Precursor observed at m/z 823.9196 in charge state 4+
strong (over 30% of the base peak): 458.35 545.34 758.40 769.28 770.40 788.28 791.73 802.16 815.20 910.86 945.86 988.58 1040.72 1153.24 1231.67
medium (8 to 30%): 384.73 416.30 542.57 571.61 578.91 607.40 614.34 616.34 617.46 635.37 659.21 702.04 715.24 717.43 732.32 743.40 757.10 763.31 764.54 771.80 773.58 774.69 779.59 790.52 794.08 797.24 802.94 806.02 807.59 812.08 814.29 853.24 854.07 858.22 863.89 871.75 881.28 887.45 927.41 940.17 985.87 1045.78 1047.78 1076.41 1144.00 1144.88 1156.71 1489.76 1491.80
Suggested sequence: [TMT6plex]-TSPVTASDPAGPSYAAATLQASSAASSASPVSR [very likely]
Modifications: a TMT 6/10/11-plex tag on the N-terminus
Formula: C136[13C]4H227N38[15N]O52
Theoretical neutral mass: 3291.6422 Da
Intensity explained: 25%
From protein: DNA repair protein XRCC1 (XRCC1, P18887)
Measured neutral mass: 3291.649 Da
Assignments:
458.35 → y4
545.34 → y5
614.34 → b4
616.34 → y6
790.52 → y8
887.45 → b17++
988.58 → b8
1040.72 → y22++
1153.24 → y25++
1156.71 → b10

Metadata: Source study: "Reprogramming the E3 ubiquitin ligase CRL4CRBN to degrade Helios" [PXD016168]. Species sampled: Homo sapiens. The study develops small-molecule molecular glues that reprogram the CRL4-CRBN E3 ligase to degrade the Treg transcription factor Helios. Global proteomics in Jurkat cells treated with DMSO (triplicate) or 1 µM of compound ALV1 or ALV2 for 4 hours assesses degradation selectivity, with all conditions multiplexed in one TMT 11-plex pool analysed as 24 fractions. Sample details: run type: fraction series; strain: Jurkat; material: cells; health: T-cell acute lymphoblastic leukemia cell line; time: 4 hours; tmt channels: vehicle (DMSO) x3, ALV1 1 µM, ALV2 1 µM; fraction: 12. Digested with trypsin. Setup: Orbitrap Fusion Lumos, CID. Fragment masses are of low resolution, good to about 0.5 m/z.